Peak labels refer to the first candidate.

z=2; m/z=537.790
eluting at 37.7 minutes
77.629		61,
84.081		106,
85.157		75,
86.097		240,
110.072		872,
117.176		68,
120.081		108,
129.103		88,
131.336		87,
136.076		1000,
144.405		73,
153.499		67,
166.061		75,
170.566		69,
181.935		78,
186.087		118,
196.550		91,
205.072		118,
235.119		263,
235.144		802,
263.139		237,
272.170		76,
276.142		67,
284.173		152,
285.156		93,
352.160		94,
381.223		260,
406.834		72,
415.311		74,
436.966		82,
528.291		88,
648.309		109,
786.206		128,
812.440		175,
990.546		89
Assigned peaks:
284.173	y2 +HK
381.223	y3 +P
528.291	y4 +F
812.440	y7 +ANV
263.139	b2 +YV
129.103	y1-H2O
235.144	a2
186.087	internal AN
235.119	internal PH
285.156	internal VAN
84.081	immonium K-NH3
110.072	immonium H
120.081	immonium F
136.076	immonium Y
Match: YVANVFPHK
Confidence: firm, 99%
Modifications: none | Theoretical neutral mass: 1073.5658 Da | Share of listed intensity explained: 70% | Bond coverage: 4 of 8

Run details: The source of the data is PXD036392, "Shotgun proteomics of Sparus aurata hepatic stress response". Organism of origin: Sparus aurata. Sample conditions: material: liver; trial: hypoxia; time: 48 h. The proteins underwent trypsin digestion. MS/MS acquired on Q Exactive.